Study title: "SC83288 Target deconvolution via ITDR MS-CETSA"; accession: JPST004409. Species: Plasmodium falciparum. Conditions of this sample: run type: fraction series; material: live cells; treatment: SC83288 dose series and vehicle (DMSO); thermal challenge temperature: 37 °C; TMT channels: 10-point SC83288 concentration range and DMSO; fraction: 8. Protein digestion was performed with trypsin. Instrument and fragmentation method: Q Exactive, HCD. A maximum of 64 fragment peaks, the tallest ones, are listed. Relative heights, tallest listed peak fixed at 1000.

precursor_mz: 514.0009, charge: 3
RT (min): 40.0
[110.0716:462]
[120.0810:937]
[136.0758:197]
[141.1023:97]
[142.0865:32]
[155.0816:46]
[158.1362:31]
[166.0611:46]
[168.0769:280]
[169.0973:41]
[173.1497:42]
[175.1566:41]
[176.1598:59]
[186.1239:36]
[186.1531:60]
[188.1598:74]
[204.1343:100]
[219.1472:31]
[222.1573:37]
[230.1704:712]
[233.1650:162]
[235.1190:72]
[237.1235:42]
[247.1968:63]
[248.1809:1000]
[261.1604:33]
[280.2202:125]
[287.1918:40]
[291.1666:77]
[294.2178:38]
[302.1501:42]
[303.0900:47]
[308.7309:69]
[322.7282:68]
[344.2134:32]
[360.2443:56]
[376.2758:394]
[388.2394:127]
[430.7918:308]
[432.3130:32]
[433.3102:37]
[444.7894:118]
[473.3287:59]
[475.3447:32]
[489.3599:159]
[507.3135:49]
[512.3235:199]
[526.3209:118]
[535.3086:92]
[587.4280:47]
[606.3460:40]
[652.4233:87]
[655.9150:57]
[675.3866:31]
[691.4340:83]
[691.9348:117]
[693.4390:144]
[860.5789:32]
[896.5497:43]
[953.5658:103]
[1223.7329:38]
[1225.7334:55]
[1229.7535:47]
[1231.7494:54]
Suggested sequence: [TMT6plex]-K[TMT6plex]GPFYIK[TMT6plex]
Estimated probability: 95%
PTMs: a TMT 6/10/11-plex tag on the N-terminus, a TMT 6/10/11-plex tag on K1 and a TMT 6/10/11-plex tag on K7; Chemical formula: C67[13C]12H125N12[15N]3O15; Mass error: +1.0 ppm; Bonds covered: 5 of 6; Protein: Falcilysin (FLN, Q76NL8); Species: Plasmodium falciparum
Peak labels: y1 = 376.2758, y2 = 489.3599, y3 = 652.4233, y5 = 896.5497, y6 = 953.5658, b1 = 587.4280, b1++ = 294.2178, b2++ = 322.7282, b4++ = 444.7894, b5++ = 526.3209, int(GPF) = 302.1501, Imm-F = 120.0810, Imm-Y = 136.0758, intact tag = 230.1704